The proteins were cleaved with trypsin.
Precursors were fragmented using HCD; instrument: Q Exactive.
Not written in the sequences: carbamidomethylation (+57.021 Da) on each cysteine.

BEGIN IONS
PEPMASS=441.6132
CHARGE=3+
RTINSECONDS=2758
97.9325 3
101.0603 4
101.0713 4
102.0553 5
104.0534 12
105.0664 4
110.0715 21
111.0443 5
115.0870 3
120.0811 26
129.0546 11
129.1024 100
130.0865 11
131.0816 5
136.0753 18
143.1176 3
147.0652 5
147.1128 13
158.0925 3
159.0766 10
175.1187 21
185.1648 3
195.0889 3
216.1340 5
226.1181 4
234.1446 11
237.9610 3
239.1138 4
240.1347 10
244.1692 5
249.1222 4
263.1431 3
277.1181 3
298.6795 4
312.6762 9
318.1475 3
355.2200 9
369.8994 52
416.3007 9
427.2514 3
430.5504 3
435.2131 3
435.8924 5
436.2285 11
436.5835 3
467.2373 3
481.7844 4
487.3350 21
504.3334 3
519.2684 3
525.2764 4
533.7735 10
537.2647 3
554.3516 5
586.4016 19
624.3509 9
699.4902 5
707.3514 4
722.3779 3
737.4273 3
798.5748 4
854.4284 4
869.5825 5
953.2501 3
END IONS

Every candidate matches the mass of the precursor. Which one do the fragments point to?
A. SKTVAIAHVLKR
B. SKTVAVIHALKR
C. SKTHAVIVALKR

C = SKTHAVIVALKR. The b and y ions that match come to 4 for A, 6 for B and 14 for C.

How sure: very high
Fragment matches:
mz,ion
110.0715,immonium H
158.0925,y1-NH3+
175.1187,y1+
216.1340,b2+
244.1692,y4++
263.1431,b5++
312.6762,b6++
416.3007,y3+
436.2285,b4-H2O+
487.3350,y4+
525.2764,b5+
554.3516,y10++
586.4016,y5+
624.3509,b6+
699.4902,y6+
737.4273,b7+
869.5825,y8+